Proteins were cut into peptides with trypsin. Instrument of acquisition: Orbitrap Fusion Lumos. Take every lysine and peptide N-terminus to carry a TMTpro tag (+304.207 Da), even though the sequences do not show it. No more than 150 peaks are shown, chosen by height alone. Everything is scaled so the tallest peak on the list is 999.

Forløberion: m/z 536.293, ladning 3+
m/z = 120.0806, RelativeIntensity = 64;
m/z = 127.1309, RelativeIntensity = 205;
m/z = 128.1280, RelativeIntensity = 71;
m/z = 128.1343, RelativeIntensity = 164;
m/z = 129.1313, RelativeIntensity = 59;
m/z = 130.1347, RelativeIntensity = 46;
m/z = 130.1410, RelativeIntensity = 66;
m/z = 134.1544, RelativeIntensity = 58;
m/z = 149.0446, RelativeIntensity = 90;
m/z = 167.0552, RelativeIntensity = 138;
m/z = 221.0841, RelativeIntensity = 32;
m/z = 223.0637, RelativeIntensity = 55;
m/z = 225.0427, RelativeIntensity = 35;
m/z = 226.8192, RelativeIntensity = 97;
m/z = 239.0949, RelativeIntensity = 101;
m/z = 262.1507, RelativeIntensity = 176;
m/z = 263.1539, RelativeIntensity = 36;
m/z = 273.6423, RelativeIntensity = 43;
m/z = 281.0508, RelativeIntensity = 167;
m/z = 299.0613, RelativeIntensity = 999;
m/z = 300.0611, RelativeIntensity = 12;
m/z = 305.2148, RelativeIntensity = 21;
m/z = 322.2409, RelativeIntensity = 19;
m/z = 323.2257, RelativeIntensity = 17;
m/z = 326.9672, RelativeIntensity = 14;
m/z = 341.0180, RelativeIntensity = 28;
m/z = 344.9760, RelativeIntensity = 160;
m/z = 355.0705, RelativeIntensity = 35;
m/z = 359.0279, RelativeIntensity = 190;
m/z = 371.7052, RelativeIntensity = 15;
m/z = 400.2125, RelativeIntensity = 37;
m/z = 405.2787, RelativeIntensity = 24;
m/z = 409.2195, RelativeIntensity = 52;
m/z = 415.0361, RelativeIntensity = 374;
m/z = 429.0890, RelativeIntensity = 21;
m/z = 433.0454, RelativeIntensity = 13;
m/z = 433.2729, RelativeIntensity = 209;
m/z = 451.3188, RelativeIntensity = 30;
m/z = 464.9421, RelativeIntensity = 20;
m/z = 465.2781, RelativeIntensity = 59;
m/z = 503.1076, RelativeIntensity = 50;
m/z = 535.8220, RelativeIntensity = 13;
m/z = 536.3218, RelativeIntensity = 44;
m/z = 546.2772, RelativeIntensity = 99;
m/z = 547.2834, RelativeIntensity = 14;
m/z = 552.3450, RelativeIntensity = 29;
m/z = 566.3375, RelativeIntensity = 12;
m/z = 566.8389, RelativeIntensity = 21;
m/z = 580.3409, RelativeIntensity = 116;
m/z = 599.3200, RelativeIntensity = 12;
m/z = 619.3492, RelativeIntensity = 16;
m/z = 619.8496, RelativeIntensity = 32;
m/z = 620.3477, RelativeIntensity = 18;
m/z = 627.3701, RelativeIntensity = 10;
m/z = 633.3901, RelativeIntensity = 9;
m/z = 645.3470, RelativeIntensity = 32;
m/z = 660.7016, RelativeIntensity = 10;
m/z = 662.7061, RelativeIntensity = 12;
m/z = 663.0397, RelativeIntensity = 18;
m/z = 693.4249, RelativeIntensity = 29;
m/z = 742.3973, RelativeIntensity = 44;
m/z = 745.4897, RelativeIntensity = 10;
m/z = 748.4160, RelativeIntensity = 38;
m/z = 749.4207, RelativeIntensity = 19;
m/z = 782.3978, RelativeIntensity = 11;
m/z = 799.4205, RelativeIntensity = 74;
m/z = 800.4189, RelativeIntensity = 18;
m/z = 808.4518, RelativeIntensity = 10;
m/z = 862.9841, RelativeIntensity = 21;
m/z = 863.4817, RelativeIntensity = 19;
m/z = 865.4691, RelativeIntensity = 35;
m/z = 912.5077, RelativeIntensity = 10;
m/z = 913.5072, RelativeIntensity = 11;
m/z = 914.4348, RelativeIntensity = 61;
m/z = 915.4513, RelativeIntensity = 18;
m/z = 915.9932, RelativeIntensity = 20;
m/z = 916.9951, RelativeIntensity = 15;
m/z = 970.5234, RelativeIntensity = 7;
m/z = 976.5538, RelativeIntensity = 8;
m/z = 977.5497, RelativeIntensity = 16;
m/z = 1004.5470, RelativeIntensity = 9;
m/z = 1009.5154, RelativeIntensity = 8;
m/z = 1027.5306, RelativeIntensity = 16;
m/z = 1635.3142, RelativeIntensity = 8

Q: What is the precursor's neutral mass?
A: A neutral mass of 1605.857 Da follows from (m/z − 1.00728) × 3.

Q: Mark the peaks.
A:
m/z 409.2195: y3
m/z 546.2772: y4
m/z 273.6423: y4^2+
m/z 645.3470: y5
m/z 742.3973: y6
m/z 371.7052: y6^2+
m/z 799.4205: y7
m/z 400.2125: y7^2+
m/z 1027.5306: y9
m/z 433.2729: b1
m/z 580.3409: b2
m/z 693.4249: b3
m/z 808.4518: b4
m/z 865.4691: b5
m/z 782.3978: y7-17
m/z 1009.5154: y9-18
m/z 405.2787: a1
m/z 552.3450: a2
m/z 120.0806: imm F
m/z 305.2148: cleaved tag
m/z 127.1309: reporter
m/z 128.1280: reporter
m/z 128.1343: reporter
m/z 129.1313: reporter
m/z 130.1347: reporter
m/z 130.1410: reporter
m/z 134.1544: reporter
m/z 547.2834: y4 iso1
m/z 800.4189: y7 iso1

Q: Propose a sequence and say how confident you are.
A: QFLN(+0.98)GPVHSFR
Certainty: 99%

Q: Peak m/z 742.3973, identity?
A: m/z 742.3973 is identified as y6, representing the last 6 residues (PVHSFR), charge 1+.